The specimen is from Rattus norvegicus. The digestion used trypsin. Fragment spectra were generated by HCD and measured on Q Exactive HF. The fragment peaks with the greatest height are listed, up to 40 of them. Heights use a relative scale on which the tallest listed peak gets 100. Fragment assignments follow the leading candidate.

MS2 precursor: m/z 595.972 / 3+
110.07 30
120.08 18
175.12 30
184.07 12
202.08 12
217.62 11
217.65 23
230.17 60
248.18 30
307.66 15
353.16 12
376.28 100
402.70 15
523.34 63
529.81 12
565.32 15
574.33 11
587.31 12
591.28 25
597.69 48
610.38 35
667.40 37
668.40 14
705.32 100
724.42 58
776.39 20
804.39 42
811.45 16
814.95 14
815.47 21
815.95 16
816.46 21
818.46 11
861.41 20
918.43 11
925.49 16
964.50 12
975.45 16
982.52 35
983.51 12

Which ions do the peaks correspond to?
- y1, 376.28
- y2, 523.34
- y3, 610.38
- y4, 667.40
- y5, 724.42
- y6, 811.45
- y8, 925.49
- y9, 982.52
- b3, 591.28
- b4, 705.32
- b5, 804.39
- b6, 861.41
- b7, 918.43
- b8, 975.45
- y9-H2O, 964.50
- a5, 776.39
- internal GGS-H2O, 184.07
- internal GGS, 202.08
- imm. F, 120.08
- intact tag, 230.17

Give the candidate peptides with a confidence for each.
- (+229.16)-NSC(+57.02)NVGGGSGGSFK(+229.16) (0.99)

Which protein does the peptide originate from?
RNA methyltransferase (Mepce, G3V656), residues 125 to 138.

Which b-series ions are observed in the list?
b3, b4, b5, b6, b7 and b8.